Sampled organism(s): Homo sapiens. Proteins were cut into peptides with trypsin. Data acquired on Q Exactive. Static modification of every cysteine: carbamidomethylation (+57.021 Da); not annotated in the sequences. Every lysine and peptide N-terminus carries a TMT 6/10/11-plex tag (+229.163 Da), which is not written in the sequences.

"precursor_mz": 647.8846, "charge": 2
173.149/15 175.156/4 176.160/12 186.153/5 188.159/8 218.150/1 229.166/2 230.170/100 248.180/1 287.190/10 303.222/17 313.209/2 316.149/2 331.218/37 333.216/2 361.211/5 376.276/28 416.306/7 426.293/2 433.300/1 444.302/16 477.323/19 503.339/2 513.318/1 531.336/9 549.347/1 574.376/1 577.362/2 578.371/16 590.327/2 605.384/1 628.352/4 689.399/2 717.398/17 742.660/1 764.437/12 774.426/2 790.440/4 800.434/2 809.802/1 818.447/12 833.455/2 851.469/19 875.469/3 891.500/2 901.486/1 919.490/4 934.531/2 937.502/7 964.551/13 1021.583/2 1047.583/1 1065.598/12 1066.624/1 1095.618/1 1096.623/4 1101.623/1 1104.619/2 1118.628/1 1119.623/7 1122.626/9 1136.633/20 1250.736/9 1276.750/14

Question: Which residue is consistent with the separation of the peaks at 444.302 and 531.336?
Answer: Gap 87.034: serine (S), residue mass 87.032.

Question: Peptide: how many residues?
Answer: A total of 8 residues.

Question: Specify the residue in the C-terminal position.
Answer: Lysine (K).

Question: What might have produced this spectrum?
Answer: TLSDATTK
ID confidence: very strong, 99%
Alternatives: nothing close

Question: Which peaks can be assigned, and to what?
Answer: whole tag at 230.170, b1+ at 331.218, y1+ at 376.276, y2+ at 477.323, y6+ at 851.469, b5+ at 717.398, a1+ at 303.222, b2+ at 444.302, y3+ at 578.371, y7+ at 964.551, y5+ at 764.437, b6+ at 818.447, b3+ at 531.336, a2+ at 416.306, b7+ at 919.490, b4-H2O+ at 628.352, b2-H2O+ at 426.293, a7+ at 891.500, a5+ at 689.399, a3+ at 503.339, y6-H2O+ at 833.455, b6-H2O+ at 800.434, internal LSD at 316.149, b7-H2O+ at 901.486

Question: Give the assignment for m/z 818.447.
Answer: The ion b6+ accounts for m/z 818.447: the first 6 residues (TLSDAT), charge 1+.